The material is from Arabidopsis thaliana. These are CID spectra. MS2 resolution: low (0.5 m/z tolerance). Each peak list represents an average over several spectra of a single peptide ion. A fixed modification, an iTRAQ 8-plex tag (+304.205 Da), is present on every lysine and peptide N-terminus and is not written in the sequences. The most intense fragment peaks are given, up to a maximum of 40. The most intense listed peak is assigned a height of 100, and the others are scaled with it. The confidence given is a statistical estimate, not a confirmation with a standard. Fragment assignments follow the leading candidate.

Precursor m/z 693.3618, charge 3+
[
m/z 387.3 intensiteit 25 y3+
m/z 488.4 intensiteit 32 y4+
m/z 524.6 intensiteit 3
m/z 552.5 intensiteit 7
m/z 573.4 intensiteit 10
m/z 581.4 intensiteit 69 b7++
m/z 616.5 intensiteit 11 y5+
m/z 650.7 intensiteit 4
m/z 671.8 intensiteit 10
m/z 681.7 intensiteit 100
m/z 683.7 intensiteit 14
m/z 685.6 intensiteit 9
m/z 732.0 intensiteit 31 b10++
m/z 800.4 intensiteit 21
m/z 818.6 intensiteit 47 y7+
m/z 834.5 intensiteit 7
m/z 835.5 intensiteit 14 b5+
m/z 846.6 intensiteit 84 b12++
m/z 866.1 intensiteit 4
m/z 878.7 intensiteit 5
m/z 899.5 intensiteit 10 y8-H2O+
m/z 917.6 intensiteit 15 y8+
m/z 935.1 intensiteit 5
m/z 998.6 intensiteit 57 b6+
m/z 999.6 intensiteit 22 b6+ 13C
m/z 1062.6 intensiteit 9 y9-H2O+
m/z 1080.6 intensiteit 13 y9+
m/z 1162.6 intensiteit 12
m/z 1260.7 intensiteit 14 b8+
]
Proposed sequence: SLNDTYYVDSQTVLR
ID confidence: 0.99
Chemical formula: C84[13C]7H144N23[15N]O31
Theoretical neutral mass: 2077.0635 Da
Intensity explained: 68%
Bond coverage: 7 of 14